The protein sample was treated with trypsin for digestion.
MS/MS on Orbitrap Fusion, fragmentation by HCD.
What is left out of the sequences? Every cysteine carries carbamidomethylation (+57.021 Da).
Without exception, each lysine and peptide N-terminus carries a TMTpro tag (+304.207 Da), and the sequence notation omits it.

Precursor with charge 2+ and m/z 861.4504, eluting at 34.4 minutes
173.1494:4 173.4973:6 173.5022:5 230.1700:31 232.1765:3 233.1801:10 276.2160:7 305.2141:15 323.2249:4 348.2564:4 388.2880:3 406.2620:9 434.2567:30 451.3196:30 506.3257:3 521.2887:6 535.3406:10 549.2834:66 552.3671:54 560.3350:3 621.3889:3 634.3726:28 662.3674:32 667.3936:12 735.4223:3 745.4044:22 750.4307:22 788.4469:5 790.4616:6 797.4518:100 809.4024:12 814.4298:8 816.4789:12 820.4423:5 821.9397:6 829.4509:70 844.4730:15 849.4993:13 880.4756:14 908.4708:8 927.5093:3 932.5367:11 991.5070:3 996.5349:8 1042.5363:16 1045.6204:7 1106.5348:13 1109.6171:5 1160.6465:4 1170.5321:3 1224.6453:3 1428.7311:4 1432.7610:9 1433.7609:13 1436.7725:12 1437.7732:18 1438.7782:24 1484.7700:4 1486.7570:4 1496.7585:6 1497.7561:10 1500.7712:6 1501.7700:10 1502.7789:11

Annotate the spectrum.
829.4509 (p-CH4SO^2+) | 549.2834 (b2) | 552.3671 (y2) | 662.3674 (b3) | 451.3196 (y1) | 434.2567 (b1) | 634.3726 (a3) | 745.4044 (b4-CH4SO) | 750.4307 (y4-CH4SO) | 844.4730 (b5-CH4SO) | 305.2141 (intact tag) | 880.4756 (a5) | 849.4993 (y5-CH4SO) | 1106.5348 (b7-CH4SO) | 667.3936 (y3) | 809.4024 (b4) | 535.3406 (y2-NH3) | 406.2620 (a1) | 908.4708 (b5) | 814.4298 (y4) | 996.5349 (y6-CH4SO) | 521.2887 (a2) | 1109.6171 (y7-CH4SO) | 1170.5321 (b7) | 991.5070 (b6-CH4SO) | 1224.6453 (y8-CH4SO)

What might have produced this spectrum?
EDIM(+15.99)VM(+15.99)DTK
Reliability: 99%
Runners-up: -

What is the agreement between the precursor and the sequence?
The theoretical value, m/z 861.4509, yields a relative error of -0.6 ppm.

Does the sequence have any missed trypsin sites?
It has none.